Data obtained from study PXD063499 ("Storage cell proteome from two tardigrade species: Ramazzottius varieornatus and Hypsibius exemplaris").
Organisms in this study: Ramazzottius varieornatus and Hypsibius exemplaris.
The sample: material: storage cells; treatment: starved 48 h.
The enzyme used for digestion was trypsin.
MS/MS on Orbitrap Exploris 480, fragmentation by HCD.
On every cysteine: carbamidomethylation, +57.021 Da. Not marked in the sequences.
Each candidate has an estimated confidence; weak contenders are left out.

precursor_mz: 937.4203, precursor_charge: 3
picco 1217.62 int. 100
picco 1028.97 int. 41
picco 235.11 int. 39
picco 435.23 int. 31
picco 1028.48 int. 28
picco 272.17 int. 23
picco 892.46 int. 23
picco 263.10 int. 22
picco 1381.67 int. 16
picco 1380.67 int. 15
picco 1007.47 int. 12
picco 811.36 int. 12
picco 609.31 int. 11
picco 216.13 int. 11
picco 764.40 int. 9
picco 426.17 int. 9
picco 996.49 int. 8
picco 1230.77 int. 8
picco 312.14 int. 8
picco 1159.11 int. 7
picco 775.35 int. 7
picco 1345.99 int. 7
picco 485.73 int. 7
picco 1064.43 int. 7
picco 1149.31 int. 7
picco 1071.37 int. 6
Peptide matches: {"DFYPTMPYGPNM(ox)YPLDQETVYPR": "85%", "DFYPTM(ox)PYGPNMYPLDQETVYPR": "5%"}
PTMs: oxidation on M12; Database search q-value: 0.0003; Species: Ramazzottius varieornatus; Neutral mass: 2809.239 Da
Fragment assignments, taking the likeliest candidate: a2 at 235.11, b2 at 263.10, y2 at 272.17, b3 at 426.17, y3 at 435.23, y10^2 at 609.31, y6 at 764.40, y7 at 892.46, y17^2 at 1028.48, y10 at 1217.62, y11 at 1380.67, y11+i at 1381.67